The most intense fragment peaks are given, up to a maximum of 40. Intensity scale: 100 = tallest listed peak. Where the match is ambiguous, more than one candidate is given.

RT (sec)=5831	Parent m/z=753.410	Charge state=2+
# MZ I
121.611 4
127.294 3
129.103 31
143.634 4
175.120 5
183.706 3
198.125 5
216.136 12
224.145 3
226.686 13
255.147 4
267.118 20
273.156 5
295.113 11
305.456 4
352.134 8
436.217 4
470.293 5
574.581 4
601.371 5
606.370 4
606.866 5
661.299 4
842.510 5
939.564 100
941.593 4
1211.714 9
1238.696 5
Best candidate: MYGSKPQIAEIIR - near certain
Mods: none | Molecular formula: C67H112N18O19S | Calculated mass: 1504.8072 Da | Matched intensity: 70% | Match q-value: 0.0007 | Source protein: Pumilio homolog 3 (PUM3, Q15397) | Neutral mass: 1504.805 Da | Stretches of unproven order: M1-Y2, S4-K5, Q7-I8, A9-I12
Identified fragments: y8+ (939.564), a2+ (267.118), internal SK (216.136), b2+ (295.113), y11+ (1211.714), b3+ (352.134), y7+ (842.510), y11++ isotope (606.866), y1+ (175.120), y5+ (601.371), y8++ (470.293), internal SK-H2O (198.125), internal GSK (273.156), internal GSK-H2O (255.147), y11++ (606.370)

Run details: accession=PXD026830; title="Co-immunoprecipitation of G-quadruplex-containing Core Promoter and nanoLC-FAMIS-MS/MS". organism=Homo sapiens. The study asks how G-quadruplex structures in core promoter DNA influence transcription by identifying nuclear proteins that bind a biotin-labeled G4-forming core promoter DNA. Pull-downs with HEK293T nuclear extract were done with or without the G4-stabilizing ligand TMPyP4 (20 µM). Sample details: strain: HEK293T; material: nuclear extract; extract: pull-down with biotinylated G4-containing core promoter DNA; treatment: vehicle (DMSO). The digesting enzyme was trypsin. The instrument was Orbitrap Exploris 480, and the fragmentation method was HCD.